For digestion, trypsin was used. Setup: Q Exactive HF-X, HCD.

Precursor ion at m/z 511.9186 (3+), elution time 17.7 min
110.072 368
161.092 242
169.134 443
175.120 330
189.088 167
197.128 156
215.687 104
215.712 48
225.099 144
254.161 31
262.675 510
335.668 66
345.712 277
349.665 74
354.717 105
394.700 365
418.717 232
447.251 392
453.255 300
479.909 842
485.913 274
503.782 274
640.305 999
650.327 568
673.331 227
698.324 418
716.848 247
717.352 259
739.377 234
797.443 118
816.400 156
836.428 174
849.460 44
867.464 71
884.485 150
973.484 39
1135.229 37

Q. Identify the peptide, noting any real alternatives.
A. TSESRHPVSSQYR
Assignment confidence: almost certain
Other possibilities: none close

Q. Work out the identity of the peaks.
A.
110.072	H immonium
161.092	a2
175.120	y1
189.088	b2
349.665	b6²⁺
418.717	y7²⁺
640.305	y5
673.331	y11²⁺
698.324	b6
716.848	y12²⁺
717.352	y12²⁺ M+1
739.377	y6
836.428	y7
973.484	y8

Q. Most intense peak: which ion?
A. The ion y5 gives the peak at m/z 640.305; it corresponds to the last 5 residues (SSQYR), charge 1+.

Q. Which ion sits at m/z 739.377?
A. Peak at m/z 739.377, assigned y6: the last 6 residues (VSSQYR), charge 1+.

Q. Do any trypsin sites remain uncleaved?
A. The count is 1, after R5.

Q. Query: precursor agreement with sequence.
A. Referenced to the computed m/z of 511.9183, the error is +0.5 ppm.